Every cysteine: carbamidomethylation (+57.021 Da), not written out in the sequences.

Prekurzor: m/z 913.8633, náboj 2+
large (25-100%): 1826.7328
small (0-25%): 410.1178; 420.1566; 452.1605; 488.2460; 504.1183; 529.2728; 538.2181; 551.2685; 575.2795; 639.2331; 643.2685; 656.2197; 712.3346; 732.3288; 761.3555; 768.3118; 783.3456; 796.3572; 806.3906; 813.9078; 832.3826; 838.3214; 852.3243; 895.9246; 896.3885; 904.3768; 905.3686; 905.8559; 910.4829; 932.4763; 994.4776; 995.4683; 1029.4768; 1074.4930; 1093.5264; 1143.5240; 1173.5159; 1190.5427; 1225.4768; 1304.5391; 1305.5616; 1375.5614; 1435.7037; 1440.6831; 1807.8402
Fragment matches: 452.16 -> b3 | 488.25 -> y4 | 575.28 -> y5 | 712.33 -> y6 | 768.31 -> y13 2+ | 905.37 -> precursor-NH3 2+ | 1029.48 -> y9 | 1304.54 -> y11 | 1375.56 -> y12 | 1826.73 -> precursor
Proposed sequence: YQCACN[+0.9840]PGYHSTPDR (prob. 80%)

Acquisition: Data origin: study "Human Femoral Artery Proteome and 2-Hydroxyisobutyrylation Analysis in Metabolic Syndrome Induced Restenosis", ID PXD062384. Derived from Homo sapiens. The digesting enzyme was trypsin. Instrument | timsTOF Pro. Note that fragments of known charge are reported as if singly charged.